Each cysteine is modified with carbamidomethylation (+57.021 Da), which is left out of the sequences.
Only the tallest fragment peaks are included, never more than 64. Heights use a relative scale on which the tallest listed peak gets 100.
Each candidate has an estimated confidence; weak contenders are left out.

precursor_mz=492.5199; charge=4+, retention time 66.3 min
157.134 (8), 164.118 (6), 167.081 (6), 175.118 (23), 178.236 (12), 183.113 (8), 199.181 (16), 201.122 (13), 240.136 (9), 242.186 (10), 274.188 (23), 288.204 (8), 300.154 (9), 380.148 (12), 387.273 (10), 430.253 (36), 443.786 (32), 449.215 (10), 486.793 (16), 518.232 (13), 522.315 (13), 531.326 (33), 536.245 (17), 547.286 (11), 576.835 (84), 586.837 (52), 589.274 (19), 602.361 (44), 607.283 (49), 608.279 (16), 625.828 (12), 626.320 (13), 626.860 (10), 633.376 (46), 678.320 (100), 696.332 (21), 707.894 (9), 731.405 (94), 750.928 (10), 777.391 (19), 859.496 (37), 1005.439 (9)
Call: EVTHSAAVEALKEAGSIVR
Estimated confidence: 0.99
Modified residues: none; Calculated monoisotopic mass: 1966.0484 Da; Error: +1.1 ppm; Bond coverage: 12 of 18; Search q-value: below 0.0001; Neutral mass: 1966.050 Da; Order taken from the database: E1-H4, S5-A7, G15-S16
Peak assignments:
* 175.118 = y1
* 274.188 = y2
* 387.273 = y3
* 531.326 = y5
* 602.361 = y6
* 731.405 = y7
* 859.496 = y8
* 430.253 = y8^2
* 486.793 = y9^2
* 522.315 = y10^2
* 586.837 = y11^2
* 750.928 = y15^2
* 696.332 = b7
* 449.215 = b4-H2O
* 536.245 = b5-H2O
* 607.283 = b6-H2O
* 678.320 = b7-H2O
* 777.391 = b8-H2O
* 201.122 = a2
* 242.186 = int. LK
* 300.154 = int. AVE

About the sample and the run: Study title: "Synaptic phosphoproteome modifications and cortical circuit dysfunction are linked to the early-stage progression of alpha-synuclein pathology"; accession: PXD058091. Sample species: Mus musculus. Experimental condition: strain: C57; material: sensorimotor cortex homogenate; treatment: alpha-synuclein preformed fibrils; time: 3 months post-injection; extract: phosphopeptide enrichment (PolyMAC). Proteins were digested with trypsin. Peptides were fragmented with HCD and the spectra were recorded on Orbitrap Fusion Lumos.